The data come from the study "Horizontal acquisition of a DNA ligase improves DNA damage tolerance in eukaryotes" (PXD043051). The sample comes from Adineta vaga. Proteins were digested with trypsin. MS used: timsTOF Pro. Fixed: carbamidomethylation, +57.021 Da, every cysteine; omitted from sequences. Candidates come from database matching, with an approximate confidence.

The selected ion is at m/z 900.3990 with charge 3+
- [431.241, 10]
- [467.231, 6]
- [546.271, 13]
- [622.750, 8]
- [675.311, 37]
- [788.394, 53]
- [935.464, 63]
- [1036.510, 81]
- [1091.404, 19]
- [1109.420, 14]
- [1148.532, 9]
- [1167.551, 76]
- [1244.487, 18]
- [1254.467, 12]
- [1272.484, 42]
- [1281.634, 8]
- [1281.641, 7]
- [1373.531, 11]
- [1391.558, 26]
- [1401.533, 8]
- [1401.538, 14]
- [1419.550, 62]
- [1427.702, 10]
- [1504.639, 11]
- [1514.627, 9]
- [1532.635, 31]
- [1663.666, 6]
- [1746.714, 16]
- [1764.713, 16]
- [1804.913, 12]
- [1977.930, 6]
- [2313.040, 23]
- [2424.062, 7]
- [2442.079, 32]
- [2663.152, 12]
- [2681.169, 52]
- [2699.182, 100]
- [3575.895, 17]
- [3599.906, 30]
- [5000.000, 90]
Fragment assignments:
431.241  y3+ +HFK
546.271  y4+ +D
675.311  y5+ +E
788.394  y6+ +L
935.464  y7+ +F
1036.510  y8+ +T
1167.551  y9+ +M
1427.702  y11+ +FI
Peptide: EQIGYDH[Oxidation]SYYFIMTFLEDHFK [0.65] or EQIGYDHSYYFIM[Oxidation]TFLEDHFK [0.25]
Precursor neutral mass: 2698.175 Da